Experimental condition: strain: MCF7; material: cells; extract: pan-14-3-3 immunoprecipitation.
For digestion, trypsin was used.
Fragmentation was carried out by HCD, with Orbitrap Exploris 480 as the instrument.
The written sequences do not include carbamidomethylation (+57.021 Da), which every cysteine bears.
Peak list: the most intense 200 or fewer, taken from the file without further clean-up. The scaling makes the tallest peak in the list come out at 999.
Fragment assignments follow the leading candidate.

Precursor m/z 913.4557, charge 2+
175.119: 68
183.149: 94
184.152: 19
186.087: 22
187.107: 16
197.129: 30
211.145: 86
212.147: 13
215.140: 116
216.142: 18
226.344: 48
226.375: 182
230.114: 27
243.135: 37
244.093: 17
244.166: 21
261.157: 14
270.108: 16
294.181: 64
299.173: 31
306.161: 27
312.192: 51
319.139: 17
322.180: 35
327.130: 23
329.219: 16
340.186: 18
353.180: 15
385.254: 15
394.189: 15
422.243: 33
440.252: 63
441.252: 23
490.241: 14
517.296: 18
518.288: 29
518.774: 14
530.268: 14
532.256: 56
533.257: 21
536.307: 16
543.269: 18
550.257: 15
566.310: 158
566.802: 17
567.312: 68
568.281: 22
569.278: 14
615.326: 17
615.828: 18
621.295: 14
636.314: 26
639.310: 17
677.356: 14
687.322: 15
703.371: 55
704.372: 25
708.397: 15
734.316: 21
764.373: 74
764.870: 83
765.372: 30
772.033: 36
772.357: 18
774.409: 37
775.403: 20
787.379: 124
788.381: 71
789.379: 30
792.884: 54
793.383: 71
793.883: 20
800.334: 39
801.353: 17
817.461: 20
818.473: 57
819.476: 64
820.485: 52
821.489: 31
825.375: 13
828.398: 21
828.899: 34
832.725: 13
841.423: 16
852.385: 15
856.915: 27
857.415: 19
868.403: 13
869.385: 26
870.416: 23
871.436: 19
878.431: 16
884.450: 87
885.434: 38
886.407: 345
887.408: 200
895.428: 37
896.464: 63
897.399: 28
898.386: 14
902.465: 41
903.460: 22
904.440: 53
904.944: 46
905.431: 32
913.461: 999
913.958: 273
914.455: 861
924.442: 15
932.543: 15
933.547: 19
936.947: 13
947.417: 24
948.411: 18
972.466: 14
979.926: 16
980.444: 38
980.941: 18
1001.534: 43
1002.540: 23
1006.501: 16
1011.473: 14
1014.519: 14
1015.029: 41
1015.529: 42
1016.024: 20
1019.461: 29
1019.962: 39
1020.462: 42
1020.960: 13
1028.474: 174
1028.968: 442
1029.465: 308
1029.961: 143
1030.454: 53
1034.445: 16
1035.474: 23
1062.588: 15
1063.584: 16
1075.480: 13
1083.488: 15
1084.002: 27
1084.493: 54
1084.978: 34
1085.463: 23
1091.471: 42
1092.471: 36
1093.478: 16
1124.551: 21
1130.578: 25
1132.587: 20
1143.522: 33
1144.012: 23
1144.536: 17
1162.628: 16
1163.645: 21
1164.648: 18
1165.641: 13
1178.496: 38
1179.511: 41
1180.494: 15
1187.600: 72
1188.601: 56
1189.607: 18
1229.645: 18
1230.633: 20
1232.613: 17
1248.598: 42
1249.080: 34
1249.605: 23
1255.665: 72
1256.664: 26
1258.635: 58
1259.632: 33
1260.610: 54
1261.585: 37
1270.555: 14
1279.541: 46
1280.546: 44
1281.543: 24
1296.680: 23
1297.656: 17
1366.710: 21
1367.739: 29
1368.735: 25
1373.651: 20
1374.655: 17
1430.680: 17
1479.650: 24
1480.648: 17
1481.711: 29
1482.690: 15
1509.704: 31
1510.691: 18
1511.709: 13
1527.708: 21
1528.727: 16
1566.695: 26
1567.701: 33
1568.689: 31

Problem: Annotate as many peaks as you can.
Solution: 175.119 (y1), 566.310 (y4), 703.371 (y5), 774.409 (y6), 902.465 (y7), 1001.534 (y8), 1130.578 (y9), 1187.600 (y10), 1258.635 (y11), 1373.651 (y12), 1430.680 (y13), 764.373 (y14^2), 792.884 (y15^2), 828.398 (y16^2), 856.915 (y17^2), 299.173 (b4), 568.281 (b7), 639.310 (b8), 825.375 (b10), 924.442 (b11), 1260.610 (b14), 885.434 (y7-17), 550.257 (b7-18), 621.295 (b8-18), 1035.474 (b12-17), 1232.613 (a14), 904.440 (prec-18^2), 913.461 (prec^2), 186.087 (int GAG), 244.093 (int GDA), 270.108 (int PGD), 327.130 (int GPGD), 567.312 (y4 M+1), 704.372 (y5 M+1), 764.870 (y14^2 M+1), 765.372 (y14^2 M+2), 793.383 (y15^2 M+1), 793.883 (y15^2 M+2), 828.899 (y16^2 M+1), 857.415 (y17^2 M+1), 903.460 (y7 M+1), 904.944 (prec-18^2 M+1), 913.958 (prec^2 M+1), 1002.540 (y8 M+1), 1188.601 (y10 M+1), 1189.607 (y10 M+2), 1259.632 (y11 M+1), 1374.655 (y12 M+1)

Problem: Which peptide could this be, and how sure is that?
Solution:
1. LGAGPGDAGEVQAHPFFR 99%

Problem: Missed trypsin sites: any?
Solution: There are none.

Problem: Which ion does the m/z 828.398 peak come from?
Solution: The peak at m/z 828.398 is y16^2: the last 16 residues (AGPGDAGEVQAHPFFR), charge 2+.